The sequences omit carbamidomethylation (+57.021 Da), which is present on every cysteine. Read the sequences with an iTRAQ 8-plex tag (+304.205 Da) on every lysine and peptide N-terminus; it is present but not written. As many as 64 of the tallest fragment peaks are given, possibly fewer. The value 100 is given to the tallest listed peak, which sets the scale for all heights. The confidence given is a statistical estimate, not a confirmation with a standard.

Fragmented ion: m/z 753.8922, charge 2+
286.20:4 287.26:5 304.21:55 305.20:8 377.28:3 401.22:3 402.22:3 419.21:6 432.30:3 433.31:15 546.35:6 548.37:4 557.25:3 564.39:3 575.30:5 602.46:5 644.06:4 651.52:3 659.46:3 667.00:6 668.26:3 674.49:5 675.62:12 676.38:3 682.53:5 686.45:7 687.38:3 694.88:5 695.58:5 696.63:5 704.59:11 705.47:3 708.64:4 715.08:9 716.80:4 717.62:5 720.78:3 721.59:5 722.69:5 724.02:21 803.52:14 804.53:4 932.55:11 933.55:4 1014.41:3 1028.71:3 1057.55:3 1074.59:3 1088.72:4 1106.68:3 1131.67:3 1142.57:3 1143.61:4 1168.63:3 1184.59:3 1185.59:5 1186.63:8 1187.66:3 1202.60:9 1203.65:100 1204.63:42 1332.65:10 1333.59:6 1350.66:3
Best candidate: QIQEERDER
Certainty: 0.99
PTMs: only the fixed ones | Calculated monoisotopic mass: 1505.7741 Da | Error: -2.8 ppm | Share of listed intensity explained: 63% | From protein: U2 snRNP-associated SURP motif-containing protein (U2surp, A0A8I5ZXP5)
Peak labels: y2 at 304.21 | y3 at 419.21 | y4 at 575.30 | y8 at 1074.59 | b1 at 433.31 | b2 at 546.35 | b3 at 674.49 | b4 at 803.52 | b5 at 932.55 | b6 at 1088.72 | b7 at 1203.65 | b8 at 1332.65 | y2-H2O at 286.20 | y2-NH3 at 287.26 | y3-H2O at 401.22 | y4-H2O at 557.25 | y5-H2O at 686.45 | y8-NH3 at 1057.55 | b7-H2O at 1185.59 | b7-NH3 at 1186.63 | b4 isotope at 804.53 | b5 isotope at 933.55 | b7-NH3 isotope at 1187.66 | b7 isotope at 1204.63 | b8 isotope at 1333.59

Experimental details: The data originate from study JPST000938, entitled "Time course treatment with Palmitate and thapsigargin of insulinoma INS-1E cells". This sample is of Rattus rattus origin. Sample conditions: material: INS-1E insulinoma cells; strain: INS-1E. Peptides were generated by digestion with trypsin. Spectra were acquired by CID fragmentation; the instrument was LTQ Orbitrap Velos. MS2 resolution: low (0.5 m/z tolerance).